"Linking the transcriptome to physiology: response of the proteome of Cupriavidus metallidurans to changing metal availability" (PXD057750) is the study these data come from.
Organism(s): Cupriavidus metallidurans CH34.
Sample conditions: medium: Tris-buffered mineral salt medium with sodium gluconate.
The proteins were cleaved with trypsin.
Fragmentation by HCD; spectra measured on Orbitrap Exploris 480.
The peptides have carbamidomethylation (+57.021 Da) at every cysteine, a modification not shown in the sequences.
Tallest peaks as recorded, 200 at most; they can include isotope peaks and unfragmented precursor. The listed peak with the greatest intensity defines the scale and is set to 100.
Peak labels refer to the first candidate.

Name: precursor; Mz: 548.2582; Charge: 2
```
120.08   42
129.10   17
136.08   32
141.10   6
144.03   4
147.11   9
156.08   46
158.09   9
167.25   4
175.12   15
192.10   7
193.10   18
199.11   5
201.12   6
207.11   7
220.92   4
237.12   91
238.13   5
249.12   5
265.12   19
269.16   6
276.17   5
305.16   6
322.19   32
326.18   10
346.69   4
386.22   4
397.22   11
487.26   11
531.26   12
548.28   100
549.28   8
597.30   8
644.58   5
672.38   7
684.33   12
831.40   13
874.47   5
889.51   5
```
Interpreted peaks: 120.08 immonium F | 136.08 immonium Y | 156.08 y1 | 237.12 a2 | 238.13 a2+i | 265.12 b2 | 269.16 y2 | 326.18 y3 | 397.22 y4 | 597.30 y6 | 684.33 y7 | 831.40 y8
Proposed peptides:
1) TYFSAEAGLH [confident]
Mods: none; Formula: C50H70N12O16; Precursor error: -1.3 ppm; Intensity explained: 48%; Bond coverage: 7 of 9; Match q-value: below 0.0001; Source protein: TRAP-type C4-dicarboxylate transport system, periplasmic component (Rmet_4846, Q1LDR8); Taxon: Cupriavidus metallidurans; Order not fixed by the main ion series: T1-Y2, A5-E6